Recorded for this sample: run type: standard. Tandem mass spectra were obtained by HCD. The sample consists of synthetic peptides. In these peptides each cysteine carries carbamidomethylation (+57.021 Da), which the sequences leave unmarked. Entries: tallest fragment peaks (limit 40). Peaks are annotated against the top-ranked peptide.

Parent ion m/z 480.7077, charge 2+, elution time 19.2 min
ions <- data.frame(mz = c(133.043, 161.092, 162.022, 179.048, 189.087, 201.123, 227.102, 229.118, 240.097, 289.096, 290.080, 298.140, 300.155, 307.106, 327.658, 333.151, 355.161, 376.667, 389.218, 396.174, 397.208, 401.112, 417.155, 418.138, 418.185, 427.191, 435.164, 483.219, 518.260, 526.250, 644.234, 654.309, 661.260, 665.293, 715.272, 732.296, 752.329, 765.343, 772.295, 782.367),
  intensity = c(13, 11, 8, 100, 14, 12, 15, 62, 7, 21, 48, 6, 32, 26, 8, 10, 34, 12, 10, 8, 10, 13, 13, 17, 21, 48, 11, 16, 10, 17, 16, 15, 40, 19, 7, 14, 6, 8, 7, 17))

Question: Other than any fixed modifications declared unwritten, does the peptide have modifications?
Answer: No, none.

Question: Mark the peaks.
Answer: 133.04 = immonium C(cam), 179.05 = y1, 201.12 = a2, 227.10 = internal PE, 229.12 = b2, 289.10 = y2-H2O, 290.08 = y2-NH3, 298.14 = internal APE, 300.16 = b3, 307.11 = y2, 355.16 = internal PEQ, 397.21 = b4, 417.16 = y3-H2O, 418.14 = y3-NH3, 435.16 = y3, 483.22 = internal PEQQ, 526.25 = b5, 644.23 = y5-NH3, 654.31 = b6, 661.26 = y5, 715.27 = y6-NH3, 732.30 = y6, 765.34 = b7-NH3, 782.37 = b7

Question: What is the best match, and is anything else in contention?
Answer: IDAPEQQC 0.98

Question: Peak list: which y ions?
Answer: y1, y2, y3, y5 and y6.

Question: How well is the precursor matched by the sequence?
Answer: The error is -1.0 ppm relative to the theoretical m/z of 480.7082.